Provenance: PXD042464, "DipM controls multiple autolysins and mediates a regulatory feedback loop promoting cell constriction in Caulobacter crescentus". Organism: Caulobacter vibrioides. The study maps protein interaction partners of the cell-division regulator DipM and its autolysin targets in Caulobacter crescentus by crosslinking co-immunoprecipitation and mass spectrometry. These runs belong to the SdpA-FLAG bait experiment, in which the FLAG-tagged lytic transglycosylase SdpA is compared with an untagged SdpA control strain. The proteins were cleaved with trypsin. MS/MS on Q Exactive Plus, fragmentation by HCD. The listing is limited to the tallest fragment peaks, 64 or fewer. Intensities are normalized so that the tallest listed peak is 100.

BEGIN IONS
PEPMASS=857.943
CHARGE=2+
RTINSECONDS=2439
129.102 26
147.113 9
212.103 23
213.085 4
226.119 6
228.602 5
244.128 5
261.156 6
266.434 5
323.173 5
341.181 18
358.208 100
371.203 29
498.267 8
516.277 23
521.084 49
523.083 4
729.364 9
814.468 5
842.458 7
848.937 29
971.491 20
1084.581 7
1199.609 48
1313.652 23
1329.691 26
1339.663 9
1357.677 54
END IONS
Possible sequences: {"RVDNLMIELDGTPNK": "99%"}
Formula: C72H123N21O25S
Share of listed intensity explained: 77%
Protein match: Enolase (eno, B8GW68)
Observed mass: 1713.871 Da
Residues whose order the peaks leave open: R1-D3, N4-M6, G11-T12
Fragment assignments:
147.113: y1
261.156: y2
358.208: y3
516.277: y5
371.203: b3
729.364: b6
842.458: b7
971.491: b8
1084.581: b9
1199.609: b10
1357.677: b12
129.102: y1-H2O
244.128: y2-NH3
341.181: y3-NH3
498.267: y5-H2O
1339.663: b12-H2O
848.937: p-H2O++
212.103: internal PN